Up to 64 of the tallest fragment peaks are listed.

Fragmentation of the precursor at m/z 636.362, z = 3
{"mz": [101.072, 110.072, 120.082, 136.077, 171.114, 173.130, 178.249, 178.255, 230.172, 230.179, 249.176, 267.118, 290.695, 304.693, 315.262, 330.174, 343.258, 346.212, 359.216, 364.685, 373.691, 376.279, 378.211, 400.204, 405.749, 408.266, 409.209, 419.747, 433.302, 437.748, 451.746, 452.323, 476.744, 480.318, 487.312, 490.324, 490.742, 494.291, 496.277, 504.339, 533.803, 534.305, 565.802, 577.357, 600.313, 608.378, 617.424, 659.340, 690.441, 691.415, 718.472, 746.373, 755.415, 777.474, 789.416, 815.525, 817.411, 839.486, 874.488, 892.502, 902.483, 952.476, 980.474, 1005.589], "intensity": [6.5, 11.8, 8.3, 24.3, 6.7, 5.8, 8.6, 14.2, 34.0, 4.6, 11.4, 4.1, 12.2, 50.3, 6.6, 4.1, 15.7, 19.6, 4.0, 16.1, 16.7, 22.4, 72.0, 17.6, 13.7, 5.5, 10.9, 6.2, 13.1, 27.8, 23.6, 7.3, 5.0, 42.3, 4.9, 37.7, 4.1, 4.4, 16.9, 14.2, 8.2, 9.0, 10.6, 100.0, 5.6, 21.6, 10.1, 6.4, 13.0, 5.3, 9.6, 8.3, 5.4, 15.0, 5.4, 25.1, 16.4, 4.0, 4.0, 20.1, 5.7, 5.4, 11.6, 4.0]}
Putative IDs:
* [TMT6plex]-IHQM[Oxidation]FLDSISGGK[TMT6plex] [secure, 99%]
Calculated mass: 1906.0388 Da
Explained intensity: 62%
Bonds covered: 12 of 12
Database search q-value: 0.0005
Peak assignments: 376.279 (y1), 433.302 (y2), 490.324 (y3), 577.357 (y4), 690.441 (y5), 777.474 (y6), 892.502 (y7), 1005.589 (y8), 343.258 (b1), 480.318 (b2), 608.378 (b3), 304.693 (b3++), 755.415 (b4), 378.211 (b4++), 902.483 (b5), 451.746 (b5++), 565.802 (b7++), 874.488 (y7-H2O), 437.748 (y7-H2O++), 494.291 (y8-H2O++), 691.415 (b4-CH4SO), 600.313 (b8-H2O++), 315.262 (a1), 452.323 (a2), 101.072 (Imm-Q), 110.072 (Imm-H), 120.082 (Imm-F), 230.172 (cleaved tag)
Probably co-isolated: [TMT6plex]-EHYSAYLPTLQK[TMT6plex] (3+), giving 496.277 (b2), 504.339 (y2), 617.424 (y3), 659.340 (b3), 718.472 (y4), 746.373 (b4), 815.525 (y5), 817.411 (b5), 980.474 (b6)

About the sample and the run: The sample was obtained from Desulfitobacterium hafniense DCB-2. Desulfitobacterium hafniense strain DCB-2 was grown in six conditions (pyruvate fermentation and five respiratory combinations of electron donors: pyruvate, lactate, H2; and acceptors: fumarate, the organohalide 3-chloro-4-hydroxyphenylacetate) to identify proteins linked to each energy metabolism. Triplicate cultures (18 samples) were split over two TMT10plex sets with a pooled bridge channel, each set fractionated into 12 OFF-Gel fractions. Conditions of this sample: strain: DCB-2; material: cells; extract: OFF-Gel peptide fraction; fraction: 09. For digestion, trypsin was used. MS2 spectra: HCD, acquired on Orbitrap Fusion Lumos.